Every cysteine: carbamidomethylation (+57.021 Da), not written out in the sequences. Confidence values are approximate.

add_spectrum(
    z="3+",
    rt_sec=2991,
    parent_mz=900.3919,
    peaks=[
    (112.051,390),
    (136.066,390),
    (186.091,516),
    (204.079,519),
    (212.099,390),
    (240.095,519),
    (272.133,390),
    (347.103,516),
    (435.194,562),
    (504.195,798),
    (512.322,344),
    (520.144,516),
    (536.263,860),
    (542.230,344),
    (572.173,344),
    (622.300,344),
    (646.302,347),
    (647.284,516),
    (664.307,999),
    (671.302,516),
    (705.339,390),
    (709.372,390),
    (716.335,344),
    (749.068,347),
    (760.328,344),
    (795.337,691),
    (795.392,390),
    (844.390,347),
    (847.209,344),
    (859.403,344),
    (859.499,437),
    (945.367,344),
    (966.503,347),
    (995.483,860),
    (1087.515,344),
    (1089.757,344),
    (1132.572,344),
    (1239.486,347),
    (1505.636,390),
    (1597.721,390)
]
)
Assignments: 435.194: y3+; 536.263: y4+; 664.307: y5+; 795.337: y6+; 995.483: y8+; 1239.486: y10+; 186.091: b2+; 646.302: y5-H2O+; 647.284: y5-NH3+; 272.133: a3+; 347.103: int ACD
Sequence: NANLVDECVVACDDESIMQTCQK
Probability correct: 90%
Modified residues: only the fixed ones; Formula: C106H175N31O43S4; Calculated monoisotopic mass: 2698.1343 Da; Explained intensity: 36%; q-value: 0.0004; Protein: 3-deoxy-manno-octulosonate cytidylyltransferase (kdsB, O25016); Observed mass: 2698.154 Da; Stretches of unproven order: N1-A2, N3-D13, D14-E15, S16-I17, C21-K23

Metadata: The study profiles the whole proteomes of 7 Helicobacter pylori strains by LC-MS/MS. It searches the data against a non-redundant tryptic peptide database built from 52 sequenced H. pylori genomes, so that strains without a sequenced genome can also be analysed. Strains are clustered by proteome profile and compared with genome-based clustering, and phosphorylation sites are identified. Experimental condition: organism: Helicobacter pylori. Cleavage enzyme: trypsin.